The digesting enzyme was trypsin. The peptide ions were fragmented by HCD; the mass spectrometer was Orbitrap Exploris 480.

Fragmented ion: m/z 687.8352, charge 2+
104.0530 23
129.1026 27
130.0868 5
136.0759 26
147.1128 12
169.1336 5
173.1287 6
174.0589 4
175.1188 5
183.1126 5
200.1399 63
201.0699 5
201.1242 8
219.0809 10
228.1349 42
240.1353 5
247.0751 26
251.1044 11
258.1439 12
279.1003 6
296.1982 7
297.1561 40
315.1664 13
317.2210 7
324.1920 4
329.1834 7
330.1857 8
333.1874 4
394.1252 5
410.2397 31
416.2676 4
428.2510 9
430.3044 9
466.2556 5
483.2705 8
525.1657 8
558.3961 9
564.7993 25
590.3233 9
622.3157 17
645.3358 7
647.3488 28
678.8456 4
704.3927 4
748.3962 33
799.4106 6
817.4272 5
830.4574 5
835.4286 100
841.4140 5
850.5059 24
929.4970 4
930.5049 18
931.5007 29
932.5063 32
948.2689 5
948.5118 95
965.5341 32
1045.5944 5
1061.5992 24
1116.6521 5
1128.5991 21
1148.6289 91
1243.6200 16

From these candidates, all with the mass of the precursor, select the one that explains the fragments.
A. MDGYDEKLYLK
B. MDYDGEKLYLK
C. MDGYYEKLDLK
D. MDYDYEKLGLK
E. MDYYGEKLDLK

Candidate D.

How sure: firm
Peak annotations: {"104.0530": "M immonium", "129.1026": "y1-H2O", "130.0868": "y1-NH3", "136.0759": "Y immonium", "147.1128": "y1", "219.0809": "a2", "247.0751": "b2", "317.2210": "y3", "394.1252": "int(DYD)", "430.3044": "y4", "483.2705": "y8^2+", "525.1657": "b4", "558.3961": "y5", "564.7993": "y9^2+", "622.3157": "y10^2+", "850.5059": "y7", "948.5118": "y8-NH3", "965.5341": "y8", "1128.5991": "y9", "1243.6200": "y10"}
Probably co-isolated: NISILSTGGTVASR (2+, m/z 688.38): y1 175.1188, b2 228.1349, b3 315.1664, y3 333.1874, b4 428.2510, y6 590.3233, y7 647.3488, y8 748.3962, y9 835.4286, y11 1061.5992, y12 1148.6289